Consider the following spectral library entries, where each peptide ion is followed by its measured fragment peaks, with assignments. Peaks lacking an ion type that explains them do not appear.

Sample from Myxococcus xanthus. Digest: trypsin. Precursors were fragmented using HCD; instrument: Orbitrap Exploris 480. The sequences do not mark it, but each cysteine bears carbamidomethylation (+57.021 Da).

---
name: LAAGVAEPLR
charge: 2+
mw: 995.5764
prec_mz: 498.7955
peaks:
  271.177: 11  # y2-NH3
  299.173: 11  # AAGV internal
  313.185: 11  # b4
  368.232: 11  # y3-NH3
  385.258: 37  # y3
  514.299: 38  # y4
  585.336: 90  # y5
  741.426: 62  # y7
  812.463: 100  # y8
  883.496: 32  # y9
Confidence: 99%

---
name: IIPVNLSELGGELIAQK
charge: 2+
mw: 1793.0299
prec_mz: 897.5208
peaks:
  257.161: 3  # y2-H2O
  258.144: 4  # y2-NH3
  275.171: 7  # y2
  311.171: 38  # PVN internal
  324.228: 3  # b3
  346.209: 28  # y3
  424.256: 25  # IPVN internal
  459.292: 9  # y4
  511.288: 8  # PVNLS internal
  520.313: 4  # b5-NH3
  537.339: 6  # b5
  572.376: 7  # y5
  640.331: 11  # PVNLSE internal
  650.425: 4  # b6
  758.440: 13  # y7
  775.433: 8  # y15-H2O^2
  775.928: 15  # y15-NH3^2
  784.438: 100  # y15^2
  815.462: 46  # y8
  840.980: 6  # y16^2
  866.495: 3  # b8
  928.546: 26  # y9
  1057.590: 20  # y10
  1144.621: 58  # y11
  1222.666: 9  # b12
  1257.707: 17  # y12
  1371.749: 37  # y13
  1470.820: 7  # y14
  1567.870: 33  # y15
Confidence: 99%

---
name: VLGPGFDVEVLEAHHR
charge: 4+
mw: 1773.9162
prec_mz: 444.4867
peaks:
  312.178: 33  # y2
  316.156: 16  # y5-H2O^2
  325.160: 19  # y5^2
  381.703: 94  # y6^2
  396.262: 22  # a5
  417.172: 37  # PGFD internal
  424.253: 33  # b5
  431.236: 69  # y7^2
  449.236: 41  # y3
  486.753: 48  # y8-H2O^2
  495.758: 80  # y8^2
  520.271: 72  # y4
  571.319: 18  # b6
  649.315: 99  # y5
  686.349: 42  # b7
  704.848: 16  # y12^2
  762.398: 100  # y6
  861.466: 27  # y7
Confidence: 99%